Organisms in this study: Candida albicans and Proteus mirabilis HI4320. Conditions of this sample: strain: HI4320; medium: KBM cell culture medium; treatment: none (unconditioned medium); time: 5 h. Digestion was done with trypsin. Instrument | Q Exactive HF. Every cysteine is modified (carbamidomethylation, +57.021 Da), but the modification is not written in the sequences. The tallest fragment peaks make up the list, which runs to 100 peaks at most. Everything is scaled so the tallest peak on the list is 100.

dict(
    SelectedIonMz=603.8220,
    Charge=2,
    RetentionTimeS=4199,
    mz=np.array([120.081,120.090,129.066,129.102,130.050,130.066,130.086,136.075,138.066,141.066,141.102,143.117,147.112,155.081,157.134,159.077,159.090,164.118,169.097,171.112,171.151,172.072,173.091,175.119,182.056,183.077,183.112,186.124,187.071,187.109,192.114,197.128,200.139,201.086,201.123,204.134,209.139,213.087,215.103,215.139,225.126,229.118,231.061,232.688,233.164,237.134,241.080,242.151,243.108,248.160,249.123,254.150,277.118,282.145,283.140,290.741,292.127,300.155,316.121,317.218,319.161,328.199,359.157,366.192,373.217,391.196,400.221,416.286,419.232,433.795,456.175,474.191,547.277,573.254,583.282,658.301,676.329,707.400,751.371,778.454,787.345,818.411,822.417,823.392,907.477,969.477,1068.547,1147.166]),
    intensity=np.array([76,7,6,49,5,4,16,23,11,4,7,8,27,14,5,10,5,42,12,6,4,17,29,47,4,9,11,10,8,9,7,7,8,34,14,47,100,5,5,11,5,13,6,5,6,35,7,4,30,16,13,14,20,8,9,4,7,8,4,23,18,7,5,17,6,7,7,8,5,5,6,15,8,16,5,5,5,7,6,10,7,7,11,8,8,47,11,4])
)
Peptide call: EAVEAAGYVLGK (confidence 0.99)
Modifications: none | Calculated mass: 1205.6292 Da | Mass error: +0.2 ppm | Intensity explained: 26% | Bond coverage: 7 of 11 | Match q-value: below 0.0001 | Protein: Enolase (eno, B4EUF7) | Residues: 228-239 | Species: Proteus mirabilis
Fragment annotation:
ion	m/z
y1-H2O	129.102
y2	204.134
b2	201.086
a2	173.091
y1	147.112
imm. Y	136.075
y3	317.218
y1-NH3	130.086
y2-H2O	186.124
b2-H2O	183.077
y2-NH3	187.109
b3	300.155
y4	416.286
b3-H2O	282.145
y7	707.400
internal AGY	292.127
internal AGYV	391.196
Likely also present: KDDDVVDAEFEEVDGK (3+), giving y3 319.161, b3 359.157, b5 573.254, b7 787.345